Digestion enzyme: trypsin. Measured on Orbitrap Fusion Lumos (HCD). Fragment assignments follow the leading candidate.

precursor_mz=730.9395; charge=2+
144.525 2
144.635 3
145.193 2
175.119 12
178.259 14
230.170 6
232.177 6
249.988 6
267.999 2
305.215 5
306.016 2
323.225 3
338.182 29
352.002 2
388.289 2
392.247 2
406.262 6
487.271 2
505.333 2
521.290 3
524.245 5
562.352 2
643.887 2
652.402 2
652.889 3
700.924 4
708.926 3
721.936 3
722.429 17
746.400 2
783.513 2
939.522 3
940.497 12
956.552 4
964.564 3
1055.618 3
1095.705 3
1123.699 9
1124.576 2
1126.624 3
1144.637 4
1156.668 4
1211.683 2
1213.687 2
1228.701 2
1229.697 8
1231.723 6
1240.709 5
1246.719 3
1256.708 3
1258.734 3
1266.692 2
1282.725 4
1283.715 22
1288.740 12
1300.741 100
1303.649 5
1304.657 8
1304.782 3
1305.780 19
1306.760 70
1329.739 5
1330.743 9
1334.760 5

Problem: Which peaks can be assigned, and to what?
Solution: y1 +R 175.119 | y2 +Y 338.182 | y4 +GE 524.245 | y5 +K[TMTpro] 956.552 | y6 +V 1055.618 | b1 +[TMTpro]-T 406.262 | b2 +V 505.333 | b5 +K[TMTpro]GE 1123.699 | b5++ 562.352 | b6++ +Y 643.887 | y5-NH3 939.522 | a5 1095.705 | prec-H2O++ 721.936 | prec-NH3++ 722.429 | cleaved tag 305.215

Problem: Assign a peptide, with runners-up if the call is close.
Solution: [TMTpro]-TVK[TMTpro]GEYR [99%]

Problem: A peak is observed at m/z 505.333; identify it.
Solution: m/z 505.333 is due to b2, that is, the first 2 residues (TV), charge 1+.

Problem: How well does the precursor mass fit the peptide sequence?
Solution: Since the calculated m/z is 730.9395, the error works out to 0.0 ppm.